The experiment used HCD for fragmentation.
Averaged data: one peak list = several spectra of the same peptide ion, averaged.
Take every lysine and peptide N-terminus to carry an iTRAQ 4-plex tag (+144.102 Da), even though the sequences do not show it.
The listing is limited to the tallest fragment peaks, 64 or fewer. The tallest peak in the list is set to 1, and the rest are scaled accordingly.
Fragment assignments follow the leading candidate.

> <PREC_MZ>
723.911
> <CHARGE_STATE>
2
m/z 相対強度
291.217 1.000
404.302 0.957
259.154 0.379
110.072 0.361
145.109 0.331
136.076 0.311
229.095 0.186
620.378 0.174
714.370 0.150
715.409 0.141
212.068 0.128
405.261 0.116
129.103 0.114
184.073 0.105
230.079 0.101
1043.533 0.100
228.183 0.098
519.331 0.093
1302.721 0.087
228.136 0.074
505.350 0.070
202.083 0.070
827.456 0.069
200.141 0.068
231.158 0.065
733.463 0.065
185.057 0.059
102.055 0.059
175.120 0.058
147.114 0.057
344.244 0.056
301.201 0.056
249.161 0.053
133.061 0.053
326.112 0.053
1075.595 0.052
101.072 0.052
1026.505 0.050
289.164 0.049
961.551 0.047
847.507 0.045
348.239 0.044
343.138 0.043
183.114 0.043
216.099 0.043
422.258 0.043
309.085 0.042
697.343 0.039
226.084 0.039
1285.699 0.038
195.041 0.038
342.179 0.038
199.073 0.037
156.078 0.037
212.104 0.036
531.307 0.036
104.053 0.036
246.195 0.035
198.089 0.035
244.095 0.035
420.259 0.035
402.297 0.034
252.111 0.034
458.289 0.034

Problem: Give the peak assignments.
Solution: y1 = 291.22 | y2 = 404.30 | b1 = 259.15 | whole tag = 145.11 | internal NN = 229.10 | y4 = 620.38 | b5 = 714.37 | prec-NH3^2+ = 715.41 | b8 = 1043.53 | y3 = 519.33 | internal LN = 228.14 | b6 = 827.46 | internal LN-CO = 200.14 | a1 = 231.16 | y5 = 733.46 | a2 = 344.24 | y8 = 1075.60 | b8-NH3 = 1026.51 | y7 = 961.55 | y6 = 847.51 | internal NNN = 343.14 | b5-NH3 = 697.34 | internal LNN = 342.18 | a3 = 458.29

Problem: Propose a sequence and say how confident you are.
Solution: NLNNNITDIK
ID confidence: confident

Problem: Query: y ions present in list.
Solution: y1, y2, y3, y4, y5, y6, y7 and y8.

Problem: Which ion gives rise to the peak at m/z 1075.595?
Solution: That's y8 at m/z 1075.595, in other words the last 8 residues (NNNITDIK), charge 1+.

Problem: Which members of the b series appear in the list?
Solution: b1, b5, b6 and b8.